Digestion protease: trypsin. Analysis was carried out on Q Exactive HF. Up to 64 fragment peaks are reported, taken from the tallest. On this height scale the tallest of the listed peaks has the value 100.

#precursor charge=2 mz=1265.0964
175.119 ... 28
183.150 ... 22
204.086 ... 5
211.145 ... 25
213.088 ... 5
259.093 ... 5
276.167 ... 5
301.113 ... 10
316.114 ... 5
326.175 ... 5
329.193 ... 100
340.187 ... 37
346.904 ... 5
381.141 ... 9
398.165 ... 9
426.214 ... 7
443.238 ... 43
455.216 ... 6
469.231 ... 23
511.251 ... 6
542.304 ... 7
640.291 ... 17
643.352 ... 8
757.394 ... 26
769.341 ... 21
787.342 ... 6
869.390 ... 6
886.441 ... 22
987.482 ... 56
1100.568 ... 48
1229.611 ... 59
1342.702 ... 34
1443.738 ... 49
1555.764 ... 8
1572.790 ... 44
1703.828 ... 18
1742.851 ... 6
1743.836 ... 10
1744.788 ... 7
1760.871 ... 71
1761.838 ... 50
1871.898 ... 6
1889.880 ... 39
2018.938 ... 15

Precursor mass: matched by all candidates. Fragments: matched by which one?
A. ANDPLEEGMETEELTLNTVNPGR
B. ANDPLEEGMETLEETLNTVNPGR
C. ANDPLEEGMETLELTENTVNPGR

ANDPLEEGMETLELTENTVNPGR, option C. Matched ions (b and y): 18 for A, 20 for B and 22 for C.

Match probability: 99%
Peaks accounted for:
y1	175.119
internal PL-CO	183.150
internal PL	211.145
internal DP	213.088
internal EE	259.093
b3	301.113
internal EEG	316.114
y3	329.193
internal PLE	340.187
b4-NH3	381.141
b4	398.165
y4-NH3	426.214
y4	443.238
internal DPLE	455.216
internal PLEE	469.231
b5	511.251
y5	542.304
b6	640.291
y6	643.352
y7	757.394
b7	769.341
y8	886.441
y9	987.482
y10	1100.568
y11	1229.611
y12	1342.702
y13	1443.738
y14-NH3	1555.764
y14	1572.790
y15	1703.828
y16-H2O	1742.851
y16-NH3	1743.836
y16	1760.871
y17-H2O	1871.898
y17	1889.880
y18	2018.938